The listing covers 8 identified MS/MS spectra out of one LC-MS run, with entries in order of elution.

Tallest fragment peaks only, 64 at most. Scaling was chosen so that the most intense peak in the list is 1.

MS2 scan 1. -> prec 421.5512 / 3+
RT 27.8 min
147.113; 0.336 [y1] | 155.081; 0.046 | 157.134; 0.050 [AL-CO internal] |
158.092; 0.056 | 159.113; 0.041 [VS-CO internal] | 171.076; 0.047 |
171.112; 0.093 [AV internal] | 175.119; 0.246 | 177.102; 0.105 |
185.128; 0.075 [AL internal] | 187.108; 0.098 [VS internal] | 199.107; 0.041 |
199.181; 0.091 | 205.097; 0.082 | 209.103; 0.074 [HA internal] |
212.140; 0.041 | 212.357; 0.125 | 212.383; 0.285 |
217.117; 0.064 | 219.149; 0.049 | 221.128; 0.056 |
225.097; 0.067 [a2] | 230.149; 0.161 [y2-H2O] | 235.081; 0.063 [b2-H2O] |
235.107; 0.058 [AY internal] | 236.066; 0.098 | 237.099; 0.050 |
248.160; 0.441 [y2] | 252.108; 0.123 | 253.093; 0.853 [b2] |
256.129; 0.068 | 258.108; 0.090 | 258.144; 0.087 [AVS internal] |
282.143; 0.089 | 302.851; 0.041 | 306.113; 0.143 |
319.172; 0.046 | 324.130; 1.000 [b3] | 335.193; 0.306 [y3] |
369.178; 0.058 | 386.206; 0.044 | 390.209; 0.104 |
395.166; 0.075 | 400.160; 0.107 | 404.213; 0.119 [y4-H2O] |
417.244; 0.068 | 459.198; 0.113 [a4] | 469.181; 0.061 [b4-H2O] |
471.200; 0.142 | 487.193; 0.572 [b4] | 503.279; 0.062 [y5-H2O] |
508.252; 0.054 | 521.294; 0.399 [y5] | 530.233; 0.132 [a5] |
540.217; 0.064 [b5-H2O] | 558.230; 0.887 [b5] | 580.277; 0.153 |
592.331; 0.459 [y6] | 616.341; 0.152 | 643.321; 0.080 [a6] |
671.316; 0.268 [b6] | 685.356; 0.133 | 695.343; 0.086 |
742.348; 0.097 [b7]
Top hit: DHAYALAVSSTK (prob. 0.99)
Theoretical neutral mass: 1261.6303 Da
Mass error: +1.2 ppm
Matched intensity: 69%

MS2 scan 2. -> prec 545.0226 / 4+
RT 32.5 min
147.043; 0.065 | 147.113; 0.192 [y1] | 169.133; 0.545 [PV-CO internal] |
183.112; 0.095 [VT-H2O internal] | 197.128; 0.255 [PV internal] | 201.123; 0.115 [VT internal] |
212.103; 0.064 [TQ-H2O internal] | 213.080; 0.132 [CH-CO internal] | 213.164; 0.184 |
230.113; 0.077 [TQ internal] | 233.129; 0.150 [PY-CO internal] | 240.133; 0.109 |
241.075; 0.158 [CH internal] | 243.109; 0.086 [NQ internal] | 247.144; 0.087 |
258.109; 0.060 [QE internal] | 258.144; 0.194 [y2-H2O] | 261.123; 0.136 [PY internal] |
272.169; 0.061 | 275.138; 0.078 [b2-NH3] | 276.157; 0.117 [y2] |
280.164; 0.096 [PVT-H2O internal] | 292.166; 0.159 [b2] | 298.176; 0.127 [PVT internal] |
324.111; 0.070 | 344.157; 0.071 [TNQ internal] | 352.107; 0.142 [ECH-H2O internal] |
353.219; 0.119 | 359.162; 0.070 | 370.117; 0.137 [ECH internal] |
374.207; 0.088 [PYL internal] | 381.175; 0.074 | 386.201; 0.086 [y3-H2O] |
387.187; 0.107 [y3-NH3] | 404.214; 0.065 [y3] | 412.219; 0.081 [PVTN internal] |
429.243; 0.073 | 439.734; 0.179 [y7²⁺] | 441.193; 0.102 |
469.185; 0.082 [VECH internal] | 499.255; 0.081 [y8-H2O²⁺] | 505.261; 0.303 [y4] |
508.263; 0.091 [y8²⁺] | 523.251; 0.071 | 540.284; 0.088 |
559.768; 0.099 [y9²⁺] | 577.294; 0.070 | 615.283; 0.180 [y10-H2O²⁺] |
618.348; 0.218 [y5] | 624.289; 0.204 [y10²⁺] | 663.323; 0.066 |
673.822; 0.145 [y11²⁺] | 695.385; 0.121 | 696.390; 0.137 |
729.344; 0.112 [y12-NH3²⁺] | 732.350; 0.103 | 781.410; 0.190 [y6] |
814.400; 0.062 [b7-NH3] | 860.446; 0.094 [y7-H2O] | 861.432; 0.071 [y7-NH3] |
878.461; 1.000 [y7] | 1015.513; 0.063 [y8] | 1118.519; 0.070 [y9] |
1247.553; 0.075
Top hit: YKPVTNQVECHPYLTQEK (prob. 0.99)
Theoretical neutral mass: 2176.0623 Da
Mass error: -0.5 ppm
Matched intensity: 80%

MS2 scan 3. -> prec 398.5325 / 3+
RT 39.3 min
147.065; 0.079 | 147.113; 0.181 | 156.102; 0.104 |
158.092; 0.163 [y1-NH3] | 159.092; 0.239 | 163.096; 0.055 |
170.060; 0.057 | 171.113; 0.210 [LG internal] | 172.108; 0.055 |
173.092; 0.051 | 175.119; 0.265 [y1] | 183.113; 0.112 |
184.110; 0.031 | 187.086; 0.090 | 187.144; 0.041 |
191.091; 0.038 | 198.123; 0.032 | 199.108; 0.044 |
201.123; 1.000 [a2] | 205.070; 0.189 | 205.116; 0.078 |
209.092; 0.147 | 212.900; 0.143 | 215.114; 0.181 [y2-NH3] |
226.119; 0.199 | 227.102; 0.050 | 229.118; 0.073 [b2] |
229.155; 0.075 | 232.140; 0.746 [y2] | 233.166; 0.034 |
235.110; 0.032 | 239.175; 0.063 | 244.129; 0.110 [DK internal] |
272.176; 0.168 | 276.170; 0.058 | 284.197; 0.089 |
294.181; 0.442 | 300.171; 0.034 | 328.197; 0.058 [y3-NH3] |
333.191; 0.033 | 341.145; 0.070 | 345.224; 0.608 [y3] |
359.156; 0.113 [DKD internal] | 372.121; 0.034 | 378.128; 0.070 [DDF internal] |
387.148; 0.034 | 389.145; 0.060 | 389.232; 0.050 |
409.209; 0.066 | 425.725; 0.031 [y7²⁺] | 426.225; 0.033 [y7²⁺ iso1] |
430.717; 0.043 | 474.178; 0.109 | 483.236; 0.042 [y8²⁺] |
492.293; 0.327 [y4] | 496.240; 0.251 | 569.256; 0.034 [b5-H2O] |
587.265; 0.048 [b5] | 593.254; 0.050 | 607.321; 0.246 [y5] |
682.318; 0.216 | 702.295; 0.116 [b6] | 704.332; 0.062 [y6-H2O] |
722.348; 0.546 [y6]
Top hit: DLDKDDFLGR (prob. 0.99)
Theoretical neutral mass: 1192.5724 Da
Mass error: +2.7 ppm
Matched intensity: 56%

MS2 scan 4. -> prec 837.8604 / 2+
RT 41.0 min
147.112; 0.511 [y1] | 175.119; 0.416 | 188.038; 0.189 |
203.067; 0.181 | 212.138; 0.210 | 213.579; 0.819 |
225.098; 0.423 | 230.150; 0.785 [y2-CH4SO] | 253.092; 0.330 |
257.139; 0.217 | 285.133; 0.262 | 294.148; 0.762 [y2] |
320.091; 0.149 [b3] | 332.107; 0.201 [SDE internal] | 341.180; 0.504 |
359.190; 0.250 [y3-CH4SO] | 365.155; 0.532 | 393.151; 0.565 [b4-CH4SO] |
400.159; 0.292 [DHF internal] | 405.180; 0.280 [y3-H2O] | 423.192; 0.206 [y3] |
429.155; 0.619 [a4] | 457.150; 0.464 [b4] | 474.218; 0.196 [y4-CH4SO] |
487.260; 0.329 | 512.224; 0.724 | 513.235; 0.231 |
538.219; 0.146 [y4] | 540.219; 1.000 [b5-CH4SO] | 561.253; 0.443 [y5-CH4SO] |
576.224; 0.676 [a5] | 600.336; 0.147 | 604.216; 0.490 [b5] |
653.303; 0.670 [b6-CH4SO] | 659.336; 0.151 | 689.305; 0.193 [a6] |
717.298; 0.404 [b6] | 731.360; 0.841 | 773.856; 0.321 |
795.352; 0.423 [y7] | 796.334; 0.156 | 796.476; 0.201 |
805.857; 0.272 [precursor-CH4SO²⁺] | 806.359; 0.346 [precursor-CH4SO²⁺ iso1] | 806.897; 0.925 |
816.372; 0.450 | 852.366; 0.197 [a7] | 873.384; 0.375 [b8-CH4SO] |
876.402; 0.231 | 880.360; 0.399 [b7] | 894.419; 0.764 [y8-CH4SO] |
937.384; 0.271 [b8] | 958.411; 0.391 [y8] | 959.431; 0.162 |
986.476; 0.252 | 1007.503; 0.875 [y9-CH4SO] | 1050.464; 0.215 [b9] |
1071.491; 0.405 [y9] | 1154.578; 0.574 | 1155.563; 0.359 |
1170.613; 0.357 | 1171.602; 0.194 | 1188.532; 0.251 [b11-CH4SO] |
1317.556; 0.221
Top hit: GM[+15.9949]DHFLYGLSDEM[+15.9949]K (prob. 0.99)
Theoretical neutral mass: 1673.7065 Da
Mass error: -0.2 ppm
Matched intensity: 57%

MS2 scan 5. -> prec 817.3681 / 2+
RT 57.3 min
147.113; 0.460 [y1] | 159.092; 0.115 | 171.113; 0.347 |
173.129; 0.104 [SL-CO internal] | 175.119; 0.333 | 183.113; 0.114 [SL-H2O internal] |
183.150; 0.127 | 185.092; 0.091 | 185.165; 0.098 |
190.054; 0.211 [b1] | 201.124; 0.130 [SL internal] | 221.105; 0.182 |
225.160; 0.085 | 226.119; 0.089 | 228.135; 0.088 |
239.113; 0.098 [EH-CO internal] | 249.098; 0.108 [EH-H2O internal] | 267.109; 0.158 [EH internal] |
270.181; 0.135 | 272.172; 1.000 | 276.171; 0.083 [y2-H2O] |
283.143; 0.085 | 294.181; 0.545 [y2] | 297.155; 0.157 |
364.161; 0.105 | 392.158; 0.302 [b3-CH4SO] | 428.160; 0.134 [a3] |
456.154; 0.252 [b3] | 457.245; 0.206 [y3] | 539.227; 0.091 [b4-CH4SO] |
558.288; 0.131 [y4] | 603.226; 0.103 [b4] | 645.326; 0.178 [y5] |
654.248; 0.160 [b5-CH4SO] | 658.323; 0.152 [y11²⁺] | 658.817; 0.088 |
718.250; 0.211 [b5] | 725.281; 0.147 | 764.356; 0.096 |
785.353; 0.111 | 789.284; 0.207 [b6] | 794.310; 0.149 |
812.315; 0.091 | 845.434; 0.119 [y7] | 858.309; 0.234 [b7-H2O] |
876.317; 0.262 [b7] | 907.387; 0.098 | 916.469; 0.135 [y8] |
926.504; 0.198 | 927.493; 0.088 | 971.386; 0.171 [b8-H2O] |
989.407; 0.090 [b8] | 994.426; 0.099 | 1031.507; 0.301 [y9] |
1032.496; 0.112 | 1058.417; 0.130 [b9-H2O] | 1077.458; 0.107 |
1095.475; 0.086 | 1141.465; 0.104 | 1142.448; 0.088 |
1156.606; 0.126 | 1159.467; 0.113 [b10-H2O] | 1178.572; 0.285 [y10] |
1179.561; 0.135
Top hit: [+42.0106]-M[+15.9949]EHFDASLSTYFK (prob. 0.99)
Theoretical neutral mass: 1632.7130 Da
Mass error: +5.3 ppm
Matched intensity: 55%

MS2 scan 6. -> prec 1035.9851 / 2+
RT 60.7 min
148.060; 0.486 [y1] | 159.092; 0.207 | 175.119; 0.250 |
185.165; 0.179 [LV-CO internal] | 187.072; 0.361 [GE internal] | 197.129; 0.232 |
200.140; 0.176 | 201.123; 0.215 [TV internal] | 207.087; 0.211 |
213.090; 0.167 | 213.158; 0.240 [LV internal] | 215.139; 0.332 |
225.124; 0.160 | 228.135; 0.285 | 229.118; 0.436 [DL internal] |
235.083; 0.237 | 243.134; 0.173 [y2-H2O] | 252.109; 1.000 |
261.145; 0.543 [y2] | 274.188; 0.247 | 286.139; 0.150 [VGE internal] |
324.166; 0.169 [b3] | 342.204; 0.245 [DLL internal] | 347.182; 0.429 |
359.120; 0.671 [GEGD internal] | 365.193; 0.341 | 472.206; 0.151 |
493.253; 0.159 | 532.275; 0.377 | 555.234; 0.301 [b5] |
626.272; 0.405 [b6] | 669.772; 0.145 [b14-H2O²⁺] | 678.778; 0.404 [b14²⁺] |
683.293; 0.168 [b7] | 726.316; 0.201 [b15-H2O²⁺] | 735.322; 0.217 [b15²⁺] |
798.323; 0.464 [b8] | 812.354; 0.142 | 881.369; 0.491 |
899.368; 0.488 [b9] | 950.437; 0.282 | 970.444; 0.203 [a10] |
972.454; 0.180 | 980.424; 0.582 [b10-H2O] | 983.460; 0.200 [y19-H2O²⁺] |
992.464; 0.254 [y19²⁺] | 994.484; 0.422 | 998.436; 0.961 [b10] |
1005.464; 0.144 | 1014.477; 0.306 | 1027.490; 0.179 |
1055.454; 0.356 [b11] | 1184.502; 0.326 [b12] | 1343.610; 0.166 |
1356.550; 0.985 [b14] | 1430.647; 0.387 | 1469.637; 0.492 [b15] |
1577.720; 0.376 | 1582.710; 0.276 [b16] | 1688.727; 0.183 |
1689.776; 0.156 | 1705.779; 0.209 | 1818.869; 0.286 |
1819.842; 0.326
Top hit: SVHCQAGDTVGEGDLLVELE (prob. 0.99)
Theoretical neutral mass: 2069.9575 Da
Mass error: -0.9 ppm
Matched intensity: 55%

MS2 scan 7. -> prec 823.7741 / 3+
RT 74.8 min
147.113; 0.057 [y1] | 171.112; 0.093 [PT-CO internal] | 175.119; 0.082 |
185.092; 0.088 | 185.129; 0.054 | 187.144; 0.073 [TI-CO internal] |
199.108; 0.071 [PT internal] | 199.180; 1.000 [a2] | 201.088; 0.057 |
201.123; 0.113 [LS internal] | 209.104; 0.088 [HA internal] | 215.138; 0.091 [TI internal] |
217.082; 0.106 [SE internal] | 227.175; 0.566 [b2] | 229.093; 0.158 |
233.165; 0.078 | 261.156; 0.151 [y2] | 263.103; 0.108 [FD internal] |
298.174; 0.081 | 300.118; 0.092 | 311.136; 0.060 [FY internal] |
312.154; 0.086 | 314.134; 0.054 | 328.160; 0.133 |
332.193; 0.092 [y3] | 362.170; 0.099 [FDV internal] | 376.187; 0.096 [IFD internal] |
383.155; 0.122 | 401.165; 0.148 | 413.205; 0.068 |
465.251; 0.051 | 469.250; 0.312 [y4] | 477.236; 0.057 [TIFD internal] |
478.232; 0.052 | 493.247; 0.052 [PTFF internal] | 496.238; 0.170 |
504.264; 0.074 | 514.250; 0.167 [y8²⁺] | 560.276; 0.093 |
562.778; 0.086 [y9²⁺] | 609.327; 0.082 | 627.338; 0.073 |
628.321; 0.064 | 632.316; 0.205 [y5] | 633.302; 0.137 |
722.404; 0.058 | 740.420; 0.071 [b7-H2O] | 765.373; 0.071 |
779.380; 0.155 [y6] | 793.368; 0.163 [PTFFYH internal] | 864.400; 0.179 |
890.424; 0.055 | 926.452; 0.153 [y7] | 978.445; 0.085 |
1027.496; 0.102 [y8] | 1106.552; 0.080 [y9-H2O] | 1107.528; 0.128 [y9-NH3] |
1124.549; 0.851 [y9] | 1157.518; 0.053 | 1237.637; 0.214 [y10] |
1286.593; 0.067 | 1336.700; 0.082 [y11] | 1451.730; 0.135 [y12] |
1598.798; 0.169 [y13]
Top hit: LILSETTIFDVLPTFFYHANK (prob. 0.99)
Theoretical neutral mass: 2468.2991 Da
Mass error: +0.5 ppm
Matched intensity: 69%

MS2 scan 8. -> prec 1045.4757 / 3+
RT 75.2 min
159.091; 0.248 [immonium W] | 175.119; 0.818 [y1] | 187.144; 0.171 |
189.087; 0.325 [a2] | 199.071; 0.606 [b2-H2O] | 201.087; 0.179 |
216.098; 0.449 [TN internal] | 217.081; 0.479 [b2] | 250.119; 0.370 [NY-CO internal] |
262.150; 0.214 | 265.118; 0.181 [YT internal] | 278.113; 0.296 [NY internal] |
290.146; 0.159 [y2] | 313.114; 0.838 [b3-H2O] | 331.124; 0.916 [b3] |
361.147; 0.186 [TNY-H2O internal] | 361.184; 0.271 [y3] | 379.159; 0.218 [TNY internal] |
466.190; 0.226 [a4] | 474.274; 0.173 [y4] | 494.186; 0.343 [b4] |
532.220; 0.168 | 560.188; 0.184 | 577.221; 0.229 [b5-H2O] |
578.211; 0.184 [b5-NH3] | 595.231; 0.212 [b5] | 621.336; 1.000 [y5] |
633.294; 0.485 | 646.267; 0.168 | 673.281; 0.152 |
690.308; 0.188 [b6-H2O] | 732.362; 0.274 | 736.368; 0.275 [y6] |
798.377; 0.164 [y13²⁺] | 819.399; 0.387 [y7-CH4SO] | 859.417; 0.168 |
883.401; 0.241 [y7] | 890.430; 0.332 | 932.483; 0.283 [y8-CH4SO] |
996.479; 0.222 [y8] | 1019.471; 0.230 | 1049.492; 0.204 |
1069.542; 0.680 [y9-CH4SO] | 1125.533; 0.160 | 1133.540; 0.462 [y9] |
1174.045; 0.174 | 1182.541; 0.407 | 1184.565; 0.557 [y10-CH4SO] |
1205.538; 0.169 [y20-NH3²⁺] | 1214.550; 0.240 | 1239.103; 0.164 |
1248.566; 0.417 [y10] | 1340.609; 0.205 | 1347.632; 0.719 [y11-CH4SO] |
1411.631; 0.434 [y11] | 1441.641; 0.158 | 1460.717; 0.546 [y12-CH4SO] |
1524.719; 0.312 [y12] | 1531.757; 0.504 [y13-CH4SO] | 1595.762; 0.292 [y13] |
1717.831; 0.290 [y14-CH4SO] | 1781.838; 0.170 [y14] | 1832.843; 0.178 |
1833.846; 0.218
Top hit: DTNYTLNTDSLDWALYDHLM[+15.9949]DFLADR (prob. 0.99)
Theoretical neutral mass: 3133.3975 Da
Mass error: +2.5 ppm
Matched intensity: 77%

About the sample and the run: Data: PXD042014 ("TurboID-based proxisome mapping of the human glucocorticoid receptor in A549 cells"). Species of origin: Homo sapiens. Experimental condition: strain: A549; material: cells; extract: streptavidin pull-down of biotinylated proteins. Proteins were proteolysed with trypsin. Acquired on Q Exactive HF with HCD.